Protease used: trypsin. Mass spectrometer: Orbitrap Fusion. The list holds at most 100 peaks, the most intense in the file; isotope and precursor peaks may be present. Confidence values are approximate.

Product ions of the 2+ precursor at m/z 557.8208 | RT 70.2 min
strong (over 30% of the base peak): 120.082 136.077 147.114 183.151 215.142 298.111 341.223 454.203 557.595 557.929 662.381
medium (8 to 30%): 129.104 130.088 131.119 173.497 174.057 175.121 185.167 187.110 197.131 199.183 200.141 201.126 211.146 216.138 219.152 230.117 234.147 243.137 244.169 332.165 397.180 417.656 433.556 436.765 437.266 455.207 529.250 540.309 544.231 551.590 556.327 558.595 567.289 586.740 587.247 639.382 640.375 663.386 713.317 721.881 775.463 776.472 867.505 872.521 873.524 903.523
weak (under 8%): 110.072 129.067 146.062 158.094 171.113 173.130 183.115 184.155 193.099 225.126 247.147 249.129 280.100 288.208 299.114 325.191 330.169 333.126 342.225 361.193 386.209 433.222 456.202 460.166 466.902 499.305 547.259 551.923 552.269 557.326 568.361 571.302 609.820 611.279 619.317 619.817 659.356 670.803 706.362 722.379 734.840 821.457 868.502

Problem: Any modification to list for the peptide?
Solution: No modification to report.

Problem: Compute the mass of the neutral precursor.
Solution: M = (m/z − 1.00728) × 2 = 1113.627 Da.

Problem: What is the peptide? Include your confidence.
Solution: EIPISLEVSK
Chance of being right: 0.99

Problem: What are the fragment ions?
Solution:
  129.104 y1-H2O
  130.088 y1-NH3
  147.114 y1
  215.142 a2
  216.138 y2-H2O
  225.126 b2-H2O
  234.147 y2
  243.137 b2
  330.169 int SLE
  436.765 y8++
  437.266 y8++ isotope
  540.309 b5
  639.382 int PISLEV
  662.381 y6
  663.386 y6 isotope
  775.463 y7
  776.472 y7 isotope
  872.521 y8
  873.524 y8 isotope

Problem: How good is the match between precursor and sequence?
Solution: m/z (calc) = 557.8213; error = -1.0 ppm.